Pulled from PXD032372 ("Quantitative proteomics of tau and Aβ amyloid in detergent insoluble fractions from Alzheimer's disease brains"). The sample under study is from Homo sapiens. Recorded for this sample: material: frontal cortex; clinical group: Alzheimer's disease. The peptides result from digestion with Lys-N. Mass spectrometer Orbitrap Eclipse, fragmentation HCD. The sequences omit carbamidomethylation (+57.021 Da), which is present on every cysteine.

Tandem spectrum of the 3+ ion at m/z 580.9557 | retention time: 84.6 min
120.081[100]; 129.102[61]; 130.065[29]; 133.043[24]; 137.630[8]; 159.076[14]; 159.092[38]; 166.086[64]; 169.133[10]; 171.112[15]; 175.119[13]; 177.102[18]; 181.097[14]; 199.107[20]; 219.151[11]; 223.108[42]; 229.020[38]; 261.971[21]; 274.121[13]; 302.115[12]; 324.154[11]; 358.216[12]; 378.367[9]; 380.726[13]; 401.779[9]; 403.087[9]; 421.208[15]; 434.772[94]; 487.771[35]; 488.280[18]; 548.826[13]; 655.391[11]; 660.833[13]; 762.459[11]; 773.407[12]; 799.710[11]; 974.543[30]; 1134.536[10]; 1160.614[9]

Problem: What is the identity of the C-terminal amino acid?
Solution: Phenylalanine (F).

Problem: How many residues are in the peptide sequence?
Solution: The peptide has 14 residues.

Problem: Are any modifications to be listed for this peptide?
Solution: No, none.

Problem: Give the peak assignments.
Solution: {"y1": 166.09, "y2": 223.11, "y3": 324.15, "y4": 421.21, "b6 2+": 380.73, "b8": 974.54, "b8 2+": 487.77, "b9": 1160.61, "b10 2+": 660.83, "internal TG": 159.08, "internal PT-CO": 171.11, "internal PT-H2O": 181.10, "internal PT": 199.11, "internal DW": 302.12, "immonium F": 120.08, "immonium C(cam)": 133.04, "immonium W": 159.09}

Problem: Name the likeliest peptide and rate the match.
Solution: KRSIQFVDWCPTGF
Estimated confidence: confident, 99%
Other candidates: -

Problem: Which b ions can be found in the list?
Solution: b6, b8, b9 and b10.